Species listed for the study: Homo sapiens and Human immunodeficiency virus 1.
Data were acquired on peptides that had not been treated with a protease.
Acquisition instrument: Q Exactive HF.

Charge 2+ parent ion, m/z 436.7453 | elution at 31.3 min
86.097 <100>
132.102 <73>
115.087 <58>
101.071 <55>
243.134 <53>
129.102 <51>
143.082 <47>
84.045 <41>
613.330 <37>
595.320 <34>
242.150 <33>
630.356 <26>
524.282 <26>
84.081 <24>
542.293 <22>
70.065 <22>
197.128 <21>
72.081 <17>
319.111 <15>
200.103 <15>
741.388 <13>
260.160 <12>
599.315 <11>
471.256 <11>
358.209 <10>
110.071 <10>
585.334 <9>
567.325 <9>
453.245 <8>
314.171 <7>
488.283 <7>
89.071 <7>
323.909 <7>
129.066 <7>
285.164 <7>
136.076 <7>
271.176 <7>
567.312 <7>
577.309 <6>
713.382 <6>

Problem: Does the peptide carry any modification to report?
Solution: Negative.

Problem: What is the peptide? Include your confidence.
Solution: AAKSPSAQL - confident

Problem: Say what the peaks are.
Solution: immonium P 70.07; immonium Q-NH3 84.05; immonium K-NH3 84.08; immonium L/I 86.10; immonium Q 101.07; a2 115.09; y1 132.10; b2 143.08; int(AQ) 200.10; y2-H2O 242.15; y2-NH3 243.13; y2 260.16; b3 271.18; y3-NH3 314.17; b4 358.21; b6-H2O 524.28; b6 542.29; a7 585.33; b7-H2O 595.32; b7 613.33; y7-NH3 713.38; b8 741.39

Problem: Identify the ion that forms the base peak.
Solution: Identity of m/z 86.097: immonium L/I - the immonium ion of leucine or isoleucine.